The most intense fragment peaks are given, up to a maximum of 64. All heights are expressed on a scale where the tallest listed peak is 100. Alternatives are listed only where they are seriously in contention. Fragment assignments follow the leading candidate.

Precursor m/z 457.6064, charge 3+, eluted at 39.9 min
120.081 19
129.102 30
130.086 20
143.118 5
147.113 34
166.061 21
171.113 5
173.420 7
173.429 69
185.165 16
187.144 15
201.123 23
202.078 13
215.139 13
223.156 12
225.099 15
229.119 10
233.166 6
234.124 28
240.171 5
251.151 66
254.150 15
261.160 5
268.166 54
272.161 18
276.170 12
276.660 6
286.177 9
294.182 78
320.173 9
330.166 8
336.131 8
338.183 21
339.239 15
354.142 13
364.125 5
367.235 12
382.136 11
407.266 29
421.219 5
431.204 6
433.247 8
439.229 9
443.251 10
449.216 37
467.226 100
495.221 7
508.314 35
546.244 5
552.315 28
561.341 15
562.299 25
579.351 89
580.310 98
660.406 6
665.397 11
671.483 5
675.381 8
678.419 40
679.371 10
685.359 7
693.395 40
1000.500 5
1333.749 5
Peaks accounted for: 147.113: y1 | 294.182: y2 | 407.266: y3 | 508.314: y4 | 579.351: y5 | 678.419: y6 | 251.151: b2 | 338.183: b3 | 467.226: b4 | 580.310: b5 | 693.395: b6 | 129.102: y1-H2O | 130.086: y1-NH3 | 276.170: y2-H2O | 561.341: y5-H2O | 660.406: y6-H2O | 320.173: b3-H2O | 449.216: b4-H2O | 562.299: b5-H2O | 675.381: b6-H2O | 223.156: a2 | 439.229: a4 | 552.315: a5 | 665.397: a6 | 143.118: internal-VA-CO | 171.113: internal-VA | 187.144: internal-TL-CO | 215.139: internal-TL | 225.099: internal-HS | 233.166: internal-LF-CO | 254.150: internal-VAT-H2O | 261.160: internal-LF | 268.166: internal-ATL-H2O | 272.161: internal-VAT | 286.177: internal-ATL | 330.166: internal-SEI | 336.131: internal-HSE-H2O | 354.142: internal-HSE | 433.247: internal-ATLF | 443.251: internal-SEIL | 120.081: F immonium
Interpretation: IHSEILVATLFK
Reliability: 0.99
Other candidates: n/a
PTMs: none; Molecular formula: C65H107N15O17; Monoisotopic mass: 1369.7969 Da; Bond coverage: 10 of 11; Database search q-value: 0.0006; Organism: Salmo salar; Order not fixed by the main ion series: I1-H2

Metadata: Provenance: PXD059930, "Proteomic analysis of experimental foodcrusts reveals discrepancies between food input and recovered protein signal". Foodcrust extracted in 6 M GuHCl, reduced/alkylated (TCEP/CAA), SP3 bead clean-up, trypsin digestion, C18 ZipTip desalting; nanoLC C18 on Orbitrap Fusion, positive mode DDA top12, HCD. The digesting enzyme was trypsin. Tandem mass spectra were obtained on Orbitrap Fusion by means of HCD fragmentation.